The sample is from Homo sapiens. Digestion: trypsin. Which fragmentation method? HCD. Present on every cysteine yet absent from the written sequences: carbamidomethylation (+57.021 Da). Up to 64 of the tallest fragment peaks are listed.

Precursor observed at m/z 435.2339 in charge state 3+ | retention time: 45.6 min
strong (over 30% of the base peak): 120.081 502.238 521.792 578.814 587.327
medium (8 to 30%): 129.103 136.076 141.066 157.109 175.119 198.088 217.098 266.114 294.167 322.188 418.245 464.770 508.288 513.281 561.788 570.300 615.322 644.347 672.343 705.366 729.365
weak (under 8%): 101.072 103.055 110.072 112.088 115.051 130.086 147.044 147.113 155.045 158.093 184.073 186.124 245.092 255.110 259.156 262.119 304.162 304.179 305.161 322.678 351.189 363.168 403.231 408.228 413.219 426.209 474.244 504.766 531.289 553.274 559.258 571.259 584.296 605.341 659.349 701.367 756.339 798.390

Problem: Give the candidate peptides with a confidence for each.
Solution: FNNLRQQVER 0.99

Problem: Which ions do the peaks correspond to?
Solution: Imm-Q (101.072) | Imm-R-NH3 (112.088) | Imm-F (120.081) | y1-H2O (157.109) | y1-NH3 (158.093) | y1 (175.119) | b2-NH3 (245.092) | b2 (262.119) | y2 (304.162) | y3 (403.231) | y6²⁺ (408.228) | y7²⁺ (464.770) | y4-H2O (513.281) | y8²⁺ (521.792) | y4 (531.289) | y9-NH3²⁺ (570.300) | y9²⁺ (578.814) | y5 (659.349)